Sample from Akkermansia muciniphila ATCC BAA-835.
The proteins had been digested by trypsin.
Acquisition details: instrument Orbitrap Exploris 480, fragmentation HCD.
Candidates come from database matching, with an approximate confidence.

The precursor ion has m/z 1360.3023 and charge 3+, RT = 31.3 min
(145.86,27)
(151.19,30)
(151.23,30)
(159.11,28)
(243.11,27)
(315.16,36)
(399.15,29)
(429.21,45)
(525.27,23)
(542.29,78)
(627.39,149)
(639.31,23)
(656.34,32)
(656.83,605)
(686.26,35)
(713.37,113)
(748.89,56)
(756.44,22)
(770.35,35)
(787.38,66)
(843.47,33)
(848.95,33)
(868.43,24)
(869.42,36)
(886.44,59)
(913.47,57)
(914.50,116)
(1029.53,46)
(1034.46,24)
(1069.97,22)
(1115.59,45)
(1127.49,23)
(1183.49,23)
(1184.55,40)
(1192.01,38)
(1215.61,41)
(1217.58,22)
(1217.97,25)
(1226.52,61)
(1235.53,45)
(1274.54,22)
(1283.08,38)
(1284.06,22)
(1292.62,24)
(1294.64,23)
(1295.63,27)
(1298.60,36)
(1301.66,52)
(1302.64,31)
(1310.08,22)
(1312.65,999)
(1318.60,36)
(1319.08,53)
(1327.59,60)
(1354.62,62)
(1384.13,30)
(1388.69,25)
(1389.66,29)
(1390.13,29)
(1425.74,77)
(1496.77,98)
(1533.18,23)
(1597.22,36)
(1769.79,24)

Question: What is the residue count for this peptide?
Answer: The peptide is 38 residues long.

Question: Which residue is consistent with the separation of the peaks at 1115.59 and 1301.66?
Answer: The residue matching the gap of 186.07 is tryptophan (W), residue mass 186.08.

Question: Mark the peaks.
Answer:
- y5, 627.39
- y6 +E, 756.44
- y7 +S, 843.47
- y8 +A, 914.50
- y9 +D, 1029.53
- y11 +GE, 1215.61
- y12 +P, 1312.65
- y12(2+), 656.83
- y13 +I, 1425.74
- y13(2+), 713.37
- y14 +A, 1496.77
- y14(2+), 748.89
- y16(2+) +SI, 848.95
- y17(2+) +E, 913.47
- y29(2+), 1533.18
- y30(2+) +K, 1597.22
- b3 +SVQ, 315.16
- b4 +N, 429.21
- b5 +L, 542.29
- b6 +N, 656.34
- b7 +M, 787.38
- b8 +V, 886.44
- b10 +KT, 1115.59
- b11 +W, 1301.66
- b12 +S, 1388.69
- b19(2+), 1034.46
- b20(2+) +A, 1069.97
- b21(2+) +D, 1127.49
- b22(2+) +E, 1192.01
- b23(2+) +S, 1235.53
- b25(2+) +IA, 1327.59
- b26(2+) +I, 1384.13
- y12-H2O, 1294.64
- y12-NH3, 1295.63
- b5-NH3, 525.27
- b6-NH3, 639.31
- b7-NH3, 770.35
- b8-H2O, 868.43
- b8-NH3, 869.42
- b22-NH3(2+), 1183.49
- b23-H2O(2+), 1226.52
- b24-H2O(2+), 1283.08
- b25-H2O(2+), 1318.60
- b25-NH3(2+), 1319.08
- a2, 159.11
- parent-NH3(3+), 1354.62
- int QN, 243.11
- int PGED, 399.15

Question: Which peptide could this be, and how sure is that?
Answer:
* SVQNLNMVKTWSSCSSGEEADESIAIPGEDASEPVQRK (99%)

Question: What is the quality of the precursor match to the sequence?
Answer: We calculate m/z 1360.3038, so the error is -1.1 ppm.

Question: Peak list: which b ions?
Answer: b3, b4, b5, b6, b7, b8, b10, b11, b12, b19, b20, b21, b22, b23, b25 and b26.

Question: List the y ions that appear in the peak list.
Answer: y5, y6, y7, y8, y9, y11, y12, y13, y14, y16, y17, y29 and y30.